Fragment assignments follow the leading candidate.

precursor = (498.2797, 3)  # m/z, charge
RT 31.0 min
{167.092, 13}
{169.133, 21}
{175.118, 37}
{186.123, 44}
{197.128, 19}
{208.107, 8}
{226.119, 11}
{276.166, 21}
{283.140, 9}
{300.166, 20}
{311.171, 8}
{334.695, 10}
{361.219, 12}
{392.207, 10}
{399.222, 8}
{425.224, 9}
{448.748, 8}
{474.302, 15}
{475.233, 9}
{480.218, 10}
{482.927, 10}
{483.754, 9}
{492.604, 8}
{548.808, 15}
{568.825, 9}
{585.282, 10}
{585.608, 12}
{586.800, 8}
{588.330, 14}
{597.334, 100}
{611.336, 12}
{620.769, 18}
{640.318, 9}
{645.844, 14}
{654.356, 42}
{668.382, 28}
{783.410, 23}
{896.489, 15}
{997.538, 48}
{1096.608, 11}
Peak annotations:
- 175.118: y1
- 361.219: y3
- 474.302: y4
- 668.382: y5
- 334.695: y5(2+)
- 783.410: y6
- 392.207: y6(2+)
- 896.489: y7
- 448.748: y7(2+)
- 997.538: y8
- 1096.608: y9
- 548.808: y9(2+)
- 654.356: y11(2+)
- 186.123: b2
- 300.166: b3
- 597.334: b6
- 588.330: y10-H2O(2+)
- 645.844: y11-NH3(2+)
- 283.140: b3-NH3
- 492.604: precursor-NH3(3+)
- 169.133: int PV-CO
- 197.128: int PV
- 311.171: int NPV
Matches:
#1 GKNPVTLDH(cam)LSVR (highly likely)
Modified residues: carbamidomethylation on H9
Theoretical neutral mass: 1491.8158 Da
Protein's organism: Arabidopsis thaliana
Precursor neutral mass: 1491.817 Da

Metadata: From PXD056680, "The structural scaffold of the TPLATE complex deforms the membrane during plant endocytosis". The material is from Arabidopsis thaliana. Protease for the digest: trypsin.